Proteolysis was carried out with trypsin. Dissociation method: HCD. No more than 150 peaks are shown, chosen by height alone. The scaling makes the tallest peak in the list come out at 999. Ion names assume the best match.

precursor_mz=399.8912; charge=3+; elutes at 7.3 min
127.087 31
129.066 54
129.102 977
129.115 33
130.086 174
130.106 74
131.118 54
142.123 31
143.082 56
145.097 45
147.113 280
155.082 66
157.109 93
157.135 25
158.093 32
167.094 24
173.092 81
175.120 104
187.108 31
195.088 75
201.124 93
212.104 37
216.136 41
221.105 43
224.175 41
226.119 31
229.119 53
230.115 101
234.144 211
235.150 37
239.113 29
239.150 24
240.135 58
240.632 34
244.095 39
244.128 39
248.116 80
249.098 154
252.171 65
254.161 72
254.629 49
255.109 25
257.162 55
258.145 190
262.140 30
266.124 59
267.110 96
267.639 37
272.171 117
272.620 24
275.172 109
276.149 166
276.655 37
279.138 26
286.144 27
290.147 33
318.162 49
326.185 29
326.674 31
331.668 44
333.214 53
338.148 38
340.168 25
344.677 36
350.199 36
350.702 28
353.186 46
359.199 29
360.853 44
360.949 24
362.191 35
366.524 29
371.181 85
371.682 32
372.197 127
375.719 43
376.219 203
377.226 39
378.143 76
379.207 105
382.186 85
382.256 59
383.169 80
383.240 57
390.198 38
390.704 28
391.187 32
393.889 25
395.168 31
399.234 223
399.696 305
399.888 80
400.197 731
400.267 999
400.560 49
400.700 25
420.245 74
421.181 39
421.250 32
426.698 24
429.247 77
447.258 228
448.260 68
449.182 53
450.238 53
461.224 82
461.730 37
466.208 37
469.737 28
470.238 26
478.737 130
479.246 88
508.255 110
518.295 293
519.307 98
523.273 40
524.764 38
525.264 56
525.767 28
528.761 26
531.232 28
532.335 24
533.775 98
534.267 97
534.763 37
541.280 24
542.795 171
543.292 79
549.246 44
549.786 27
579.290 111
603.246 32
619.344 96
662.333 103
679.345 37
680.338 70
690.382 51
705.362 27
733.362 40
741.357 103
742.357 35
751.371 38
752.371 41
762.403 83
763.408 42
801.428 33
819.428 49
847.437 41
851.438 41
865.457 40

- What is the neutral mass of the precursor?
  Using (m/z − 1.00728) × 3, the mass is 1196.652 Da.

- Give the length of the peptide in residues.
  A total of 12 residues.

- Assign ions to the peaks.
  y1 +K (147.113), y2 +S (234.144), y3 +V (333.214), y4 +S (420.245), y5 +V (519.307), y7²⁺ +GE (353.186), y8 +G (762.403), y9²⁺ +H (450.238), y10²⁺ +G (478.737), y11²⁺ +K (542.795), b7 (679.345), b9 +VS (865.457), y1-H2O (129.102), y1-NH3 (130.086), y2-H2O (216.136), y7-NH3²⁺ (344.677), y10-H2O²⁺ (469.737), y11-H2O²⁺ (533.775), y11-NH3²⁺ (534.267), b2-H2O (224.175), b7-NH3 (662.333), b7-NH3²⁺ (331.668), b9-H2O (847.437), precursor-H2O³⁺ (393.889), precursor³⁺ (399.888), int. GGE (244.095), y1-H2O iso1 (130.106), y2 iso1 (235.150), y4 iso1 (421.250), y10-H2O²⁺ iso1 (470.238), y11²⁺ iso1 (543.292), y8 iso1 (763.408)

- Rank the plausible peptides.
  LKGHGGEVSVSK (99%)

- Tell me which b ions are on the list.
  b7 and b9.

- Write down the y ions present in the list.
  y1, y2, y3, y4, y5, y7, y8, y9, y10 and y11.

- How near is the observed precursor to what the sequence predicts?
  The mass error is +0.4 ppm, as the calculated m/z is 399.8911.

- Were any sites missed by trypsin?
  1 in total, after K2.